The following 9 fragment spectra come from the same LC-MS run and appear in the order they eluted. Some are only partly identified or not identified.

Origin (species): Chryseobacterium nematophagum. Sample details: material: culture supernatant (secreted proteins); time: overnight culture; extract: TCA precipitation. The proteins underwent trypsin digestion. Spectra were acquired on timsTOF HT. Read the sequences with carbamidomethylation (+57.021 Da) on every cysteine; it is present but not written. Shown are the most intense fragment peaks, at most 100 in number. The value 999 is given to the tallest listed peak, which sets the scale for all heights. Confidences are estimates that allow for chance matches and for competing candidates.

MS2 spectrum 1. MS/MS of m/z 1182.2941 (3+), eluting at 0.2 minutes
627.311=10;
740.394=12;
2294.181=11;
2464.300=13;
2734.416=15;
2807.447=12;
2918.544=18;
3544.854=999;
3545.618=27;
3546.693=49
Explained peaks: 2294.181 = y23; 2464.300 = y25; 2734.416 = y28; 2918.544 = y30; 627.311 = b6; 740.394 = b7; 3544.854 = precursor
Candidate: IGENNVIAAQAGIAGSTTIGDWNQIGGQVGVVGHIK (60%)
Precursor neutral mass: 3543.860 Da

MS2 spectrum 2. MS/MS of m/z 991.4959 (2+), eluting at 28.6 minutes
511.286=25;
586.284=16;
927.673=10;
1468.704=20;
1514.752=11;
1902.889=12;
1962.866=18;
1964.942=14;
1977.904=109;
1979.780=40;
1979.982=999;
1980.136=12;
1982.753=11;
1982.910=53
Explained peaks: 586.284 = b5
Candidate: NKDEVYVVTNLDSDKSR (60%)
Precursor neutral mass: 1980.977 Da

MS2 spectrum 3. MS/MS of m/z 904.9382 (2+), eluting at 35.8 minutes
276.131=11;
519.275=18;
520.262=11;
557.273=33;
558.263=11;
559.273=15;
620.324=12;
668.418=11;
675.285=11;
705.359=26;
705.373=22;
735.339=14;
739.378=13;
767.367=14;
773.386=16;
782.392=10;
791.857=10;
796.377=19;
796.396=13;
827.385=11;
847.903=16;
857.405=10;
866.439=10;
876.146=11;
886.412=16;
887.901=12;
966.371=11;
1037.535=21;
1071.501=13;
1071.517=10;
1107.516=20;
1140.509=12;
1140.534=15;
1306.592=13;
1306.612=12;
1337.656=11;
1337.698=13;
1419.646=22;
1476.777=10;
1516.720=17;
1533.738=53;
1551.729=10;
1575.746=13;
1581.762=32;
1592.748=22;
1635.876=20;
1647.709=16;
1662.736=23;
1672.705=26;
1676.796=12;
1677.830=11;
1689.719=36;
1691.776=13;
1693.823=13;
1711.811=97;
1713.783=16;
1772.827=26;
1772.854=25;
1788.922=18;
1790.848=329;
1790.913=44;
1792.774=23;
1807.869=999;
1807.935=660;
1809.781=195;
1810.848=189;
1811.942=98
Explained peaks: 519.275 = y4; 705.359 = y5; 1107.516 = y8; 1306.612 = y10; 1533.738 = y12; 767.367 = y12++; 276.131 = b2; 1662.736 = b13; 1516.720 = y12-NH3; 557.273 = b5-NH3
Candidate: QFINAQCEIWDEKK (90%)
Cleavages seen: 6 of 13; Protein: PaaI family thioesterase (D1632_03010, A0A3M7LH84); Species: Chryseobacterium nematophagum; Precursor neutral mass: 1807.862 Da; Residues the ladder does not order: Q1-F2, I3-N4, A5-Q6, C7-I9, D11-K13

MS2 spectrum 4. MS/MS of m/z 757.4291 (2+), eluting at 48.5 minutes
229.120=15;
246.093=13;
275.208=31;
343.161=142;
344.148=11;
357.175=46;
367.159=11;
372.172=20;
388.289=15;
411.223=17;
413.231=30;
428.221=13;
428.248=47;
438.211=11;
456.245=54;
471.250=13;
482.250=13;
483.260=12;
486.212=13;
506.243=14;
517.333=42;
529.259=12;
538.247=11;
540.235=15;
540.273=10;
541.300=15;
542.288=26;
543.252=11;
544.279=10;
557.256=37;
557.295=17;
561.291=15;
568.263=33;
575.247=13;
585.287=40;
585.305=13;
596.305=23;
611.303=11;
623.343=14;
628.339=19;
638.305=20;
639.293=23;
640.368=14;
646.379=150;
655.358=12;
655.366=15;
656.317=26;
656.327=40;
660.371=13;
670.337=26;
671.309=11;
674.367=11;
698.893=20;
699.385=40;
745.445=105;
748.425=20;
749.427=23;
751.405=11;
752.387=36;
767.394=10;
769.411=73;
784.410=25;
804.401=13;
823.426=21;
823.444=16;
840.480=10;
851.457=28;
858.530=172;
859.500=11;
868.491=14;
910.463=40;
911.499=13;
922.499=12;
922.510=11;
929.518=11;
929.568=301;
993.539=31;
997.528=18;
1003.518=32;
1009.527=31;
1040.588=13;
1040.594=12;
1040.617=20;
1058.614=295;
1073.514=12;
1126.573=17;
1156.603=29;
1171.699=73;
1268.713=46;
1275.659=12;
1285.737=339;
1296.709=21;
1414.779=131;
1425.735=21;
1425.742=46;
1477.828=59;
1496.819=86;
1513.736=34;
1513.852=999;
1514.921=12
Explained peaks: 275.208 = y2; 388.289 = y3; 517.333 = y4; 646.379 = y5; 745.445 = y6; 858.530 = y7; 929.568 = y8; 1058.614 = y9; 1171.699 = y10; 1285.737 = y11; 1414.779 = y12; 229.120 = b2; 343.161 = b3; 456.245 = b4; 585.287 = b5; 656.327 = b6; 769.411 = b7; 868.491 = b8; 997.528 = b9; 1126.573 = b10; 1040.594 = y9-H2O; 1268.713 = y11-NH3; 698.893 = y12-H2O++; 699.385 = y12-NH3++; 568.263 = b5-NH3; 638.305 = b6-H2O; 639.293 = b6-NH3; 751.405 = b7-H2O; 752.387 = b7-NH3; 851.457 = b8-NH3; 428.248 = a4; 557.295 = a5; 840.480 = a8; 748.425 = precursor-H2O++; 1513.852 = precursor; 357.175 = ENL internal
Candidate: VENLEALVEELKK (99%)
Cleavages seen: 11 of 12; Precursor neutral mass: 1512.844 Da; Residues the ladder does not order: none

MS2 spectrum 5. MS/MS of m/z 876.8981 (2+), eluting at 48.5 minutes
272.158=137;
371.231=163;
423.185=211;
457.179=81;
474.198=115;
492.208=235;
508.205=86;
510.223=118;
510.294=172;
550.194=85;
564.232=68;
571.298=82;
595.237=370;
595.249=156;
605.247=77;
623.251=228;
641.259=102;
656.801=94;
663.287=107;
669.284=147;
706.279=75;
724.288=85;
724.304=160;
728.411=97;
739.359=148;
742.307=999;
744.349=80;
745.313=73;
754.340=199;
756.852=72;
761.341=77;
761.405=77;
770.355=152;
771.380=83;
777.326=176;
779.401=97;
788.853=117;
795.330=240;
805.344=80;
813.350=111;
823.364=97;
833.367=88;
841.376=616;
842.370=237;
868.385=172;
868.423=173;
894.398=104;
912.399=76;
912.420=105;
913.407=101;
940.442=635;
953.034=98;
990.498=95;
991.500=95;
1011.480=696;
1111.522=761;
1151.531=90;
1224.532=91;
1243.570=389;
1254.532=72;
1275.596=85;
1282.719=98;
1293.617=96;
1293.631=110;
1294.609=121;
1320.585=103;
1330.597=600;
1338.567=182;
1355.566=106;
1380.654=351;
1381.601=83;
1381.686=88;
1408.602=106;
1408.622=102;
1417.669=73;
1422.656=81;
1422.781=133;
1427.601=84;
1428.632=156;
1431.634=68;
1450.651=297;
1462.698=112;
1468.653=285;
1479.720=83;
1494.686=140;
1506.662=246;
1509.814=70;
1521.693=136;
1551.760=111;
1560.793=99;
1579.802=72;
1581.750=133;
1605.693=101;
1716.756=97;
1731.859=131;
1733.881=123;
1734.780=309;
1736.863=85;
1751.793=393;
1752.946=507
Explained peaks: 508.205 = y4; 595.237 = y5; 841.376 = y7; 940.442 = y8; 1243.570 = y11; 1330.597 = y12; 1431.634 = y13; 423.185 = b4; 510.223 = b5; 641.259 = b6; 742.307 = b7; 813.350 = b8; 912.420 = b9; 1011.480 = b10; 823.364 = y7-H2O; 656.801 = y12-H2O++; 788.853 = y14-H2O++; 492.208 = b5-H2O; 623.251 = b6-H2O; 724.304 = b7-H2O; 795.330 = b8-H2O; 894.398 = b9-H2O; 868.385 = precursor-NH3++; 272.158 = TAV internal; 371.231 = TAVV internal
Candidate: ASYTSMTAVVFSDDMK (99%)
Cleavages seen: 10 of 15; Precursor neutral mass: 1751.782 Da; Residues the ladder does not order: A1-Y3, D13-K16

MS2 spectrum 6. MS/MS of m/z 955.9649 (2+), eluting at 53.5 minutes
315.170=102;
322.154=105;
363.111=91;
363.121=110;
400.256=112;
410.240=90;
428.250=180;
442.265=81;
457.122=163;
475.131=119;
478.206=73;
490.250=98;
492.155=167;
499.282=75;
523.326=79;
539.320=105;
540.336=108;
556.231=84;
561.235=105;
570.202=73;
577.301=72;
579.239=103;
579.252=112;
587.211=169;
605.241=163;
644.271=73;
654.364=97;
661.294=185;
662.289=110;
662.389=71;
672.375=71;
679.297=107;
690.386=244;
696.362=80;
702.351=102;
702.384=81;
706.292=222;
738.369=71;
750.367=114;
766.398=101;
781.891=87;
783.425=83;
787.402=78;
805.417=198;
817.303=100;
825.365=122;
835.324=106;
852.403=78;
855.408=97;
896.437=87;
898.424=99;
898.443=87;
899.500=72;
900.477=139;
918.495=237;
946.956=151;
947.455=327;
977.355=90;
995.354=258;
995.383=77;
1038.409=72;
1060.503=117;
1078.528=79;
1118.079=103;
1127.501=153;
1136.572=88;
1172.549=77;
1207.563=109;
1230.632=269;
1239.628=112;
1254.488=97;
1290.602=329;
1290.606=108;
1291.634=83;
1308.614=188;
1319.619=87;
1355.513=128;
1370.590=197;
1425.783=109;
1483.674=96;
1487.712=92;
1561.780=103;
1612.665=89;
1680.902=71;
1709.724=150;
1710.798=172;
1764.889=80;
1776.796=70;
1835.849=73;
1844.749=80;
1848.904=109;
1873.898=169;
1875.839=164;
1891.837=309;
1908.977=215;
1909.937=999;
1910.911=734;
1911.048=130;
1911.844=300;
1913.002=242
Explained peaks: 490.250 = y4; 898.424 = y7; 1127.501 = y9; 1370.590 = y11; 1483.674 = y12; 1710.798 = y14; 315.170 = b3; 428.250 = b4; 896.437 = y15-H2O++; 410.240 = b4-H2O; 523.326 = b5-H2O; 400.256 = a4; 946.956 = precursor-H2O++; 947.455 = precursor-NH3++; 1910.911 = precursor
Candidate: TVNLLNENDFNFDDLK (90%)
Cleavages seen: 7 of 15; Protein: L-aspartate oxidase (nadB, A0A3M7LFX6); Species: Chryseobacterium nematophagum; Precursor neutral mass: 1909.915 Da; Residues the ladder does not order: T1-V2, N6-E7, N8-D9, F10-F12, D13-K16

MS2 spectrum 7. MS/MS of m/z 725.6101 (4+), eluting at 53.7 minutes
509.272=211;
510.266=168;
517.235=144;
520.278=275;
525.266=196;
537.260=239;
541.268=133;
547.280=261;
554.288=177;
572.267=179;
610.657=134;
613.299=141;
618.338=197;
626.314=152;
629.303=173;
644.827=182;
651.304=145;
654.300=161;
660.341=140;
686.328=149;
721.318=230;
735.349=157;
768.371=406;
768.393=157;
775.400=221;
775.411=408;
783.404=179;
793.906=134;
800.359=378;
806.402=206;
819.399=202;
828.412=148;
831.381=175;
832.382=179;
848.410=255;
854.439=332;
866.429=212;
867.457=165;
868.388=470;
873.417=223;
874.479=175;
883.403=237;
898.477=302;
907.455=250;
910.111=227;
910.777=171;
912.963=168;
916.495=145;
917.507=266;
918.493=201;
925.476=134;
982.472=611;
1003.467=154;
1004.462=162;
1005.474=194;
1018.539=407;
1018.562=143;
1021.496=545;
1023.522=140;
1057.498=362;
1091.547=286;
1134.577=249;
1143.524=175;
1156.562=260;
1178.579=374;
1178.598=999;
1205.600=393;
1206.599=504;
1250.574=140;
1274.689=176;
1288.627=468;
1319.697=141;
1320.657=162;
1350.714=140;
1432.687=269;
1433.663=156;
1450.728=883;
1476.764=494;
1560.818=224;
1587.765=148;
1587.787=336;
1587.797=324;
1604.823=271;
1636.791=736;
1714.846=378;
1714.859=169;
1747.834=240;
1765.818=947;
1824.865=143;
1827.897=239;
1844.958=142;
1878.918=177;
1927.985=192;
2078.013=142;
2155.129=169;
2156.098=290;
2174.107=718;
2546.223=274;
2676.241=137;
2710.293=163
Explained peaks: 525.266 = y4; 775.411 = y6; 874.479 = y7; 1206.599 = y10; 1319.697 = y11; 660.341 = y11++; 1450.728 = y12; 1636.791 = y14; 1765.818 = y15; 883.403 = y15++; 1878.918 = y16; 806.402 = b7; 907.455 = b8; 1021.496 = b9; 1134.577 = b10; 1320.657 = b12; 1433.663 = y12-NH3; 1747.834 = y15-H2O; 2546.223 = y22-H2O; 2710.293 = y23-NH3; 1003.467 = b9-H2O; 1004.462 = b9-NH3; 1432.687 = b13-NH3; 520.278 = YDKI internal; 1005.474 = b9-NH3 13C
Candidate: TAYDKINTNLEGEMLNSMVHLYQSK (99%)
Cleavages seen: 12 of 24; Precursor neutral mass: 2898.411 Da; Residues the ladder does not order: T1-N7, N16-M18, H20-L21, Y22-K25

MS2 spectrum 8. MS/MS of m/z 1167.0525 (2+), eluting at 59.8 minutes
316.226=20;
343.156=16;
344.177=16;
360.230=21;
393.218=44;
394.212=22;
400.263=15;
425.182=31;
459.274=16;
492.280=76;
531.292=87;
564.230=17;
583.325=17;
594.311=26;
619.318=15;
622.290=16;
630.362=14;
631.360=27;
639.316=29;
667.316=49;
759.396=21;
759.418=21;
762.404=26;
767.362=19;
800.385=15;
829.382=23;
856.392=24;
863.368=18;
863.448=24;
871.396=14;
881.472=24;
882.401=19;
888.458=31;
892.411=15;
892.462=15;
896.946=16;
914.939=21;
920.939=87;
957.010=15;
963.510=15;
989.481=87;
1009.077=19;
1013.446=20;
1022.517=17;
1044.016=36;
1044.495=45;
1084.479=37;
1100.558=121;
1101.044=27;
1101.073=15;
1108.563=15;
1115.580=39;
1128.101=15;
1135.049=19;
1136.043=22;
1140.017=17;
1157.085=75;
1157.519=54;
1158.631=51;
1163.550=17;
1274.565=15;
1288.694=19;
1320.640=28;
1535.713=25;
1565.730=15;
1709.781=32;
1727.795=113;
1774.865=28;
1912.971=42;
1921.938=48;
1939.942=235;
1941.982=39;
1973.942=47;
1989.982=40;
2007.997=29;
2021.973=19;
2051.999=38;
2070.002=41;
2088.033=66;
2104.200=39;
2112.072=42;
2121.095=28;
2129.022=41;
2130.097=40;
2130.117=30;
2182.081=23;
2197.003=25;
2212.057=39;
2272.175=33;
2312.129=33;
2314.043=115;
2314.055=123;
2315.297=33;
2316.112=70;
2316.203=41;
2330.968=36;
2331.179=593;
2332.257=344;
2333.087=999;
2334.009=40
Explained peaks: 531.292 = y5; 630.362 = y6; 759.396 = y7; 888.458 = y8; 989.481 = y9; 1320.640 = y12; 1565.730 = y14; 425.182 = b3; 667.316 = b5; 882.401 = b7; 1013.446 = b8; 1084.479 = b9; 639.316 = a5; 1135.049 = precursor-CH4SO++; 2333.087 = precursor
Candidate: YFNELTNMAM[Oxidation]LTEEVGEVAR (90%)
Cleavages seen: 11 of 19; Precursor neutral mass: 2332.090 Da; Residues the ladder does not order: Y1-N3, E4-L5, M10-L11, G16-R20

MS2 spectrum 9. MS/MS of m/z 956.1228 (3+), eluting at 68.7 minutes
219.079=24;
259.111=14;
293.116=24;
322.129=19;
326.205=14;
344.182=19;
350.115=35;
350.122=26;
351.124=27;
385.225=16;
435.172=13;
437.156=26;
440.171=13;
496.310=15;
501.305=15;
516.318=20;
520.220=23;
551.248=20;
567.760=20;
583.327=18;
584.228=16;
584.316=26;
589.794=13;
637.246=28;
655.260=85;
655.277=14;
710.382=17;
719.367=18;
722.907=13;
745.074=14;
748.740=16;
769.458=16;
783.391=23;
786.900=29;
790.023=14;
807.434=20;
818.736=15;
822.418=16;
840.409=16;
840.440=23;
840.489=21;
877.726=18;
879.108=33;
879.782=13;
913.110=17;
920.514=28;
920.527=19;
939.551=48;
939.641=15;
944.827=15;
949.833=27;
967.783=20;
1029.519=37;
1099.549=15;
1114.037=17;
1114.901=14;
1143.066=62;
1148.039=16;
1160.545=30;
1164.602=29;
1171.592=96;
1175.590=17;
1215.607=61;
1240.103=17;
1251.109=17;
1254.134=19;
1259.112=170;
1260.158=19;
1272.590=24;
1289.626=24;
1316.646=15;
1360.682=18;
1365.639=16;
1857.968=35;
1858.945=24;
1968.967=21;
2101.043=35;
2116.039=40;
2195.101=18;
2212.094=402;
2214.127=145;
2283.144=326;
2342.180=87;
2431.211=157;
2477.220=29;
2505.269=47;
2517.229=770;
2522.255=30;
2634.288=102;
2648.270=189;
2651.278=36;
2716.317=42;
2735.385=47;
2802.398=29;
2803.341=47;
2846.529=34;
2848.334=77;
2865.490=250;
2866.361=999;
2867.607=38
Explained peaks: 2212.094 = y18; 2283.144 = y19; 1215.607 = y20++; 2517.229 = y21; 1259.112 = y21++; 2648.270 = y22; 219.079 = b2; 350.122 = b3; 437.156 = b4; 584.228 = b5; 655.260 = b6; 2195.101 = y18-NH3; 520.220 = b5-CH4SO; 637.246 = b6-H2O; 322.129 = a3; 2866.361 = precursor
Candidate: M[Oxidation]AMSFAPFCLIQELHIEDENVVEK (55%) / MAM[Oxidation]SFAPFCLIQELHIEDENVVEK (5%)
Precursor neutral mass: 2865.347 Da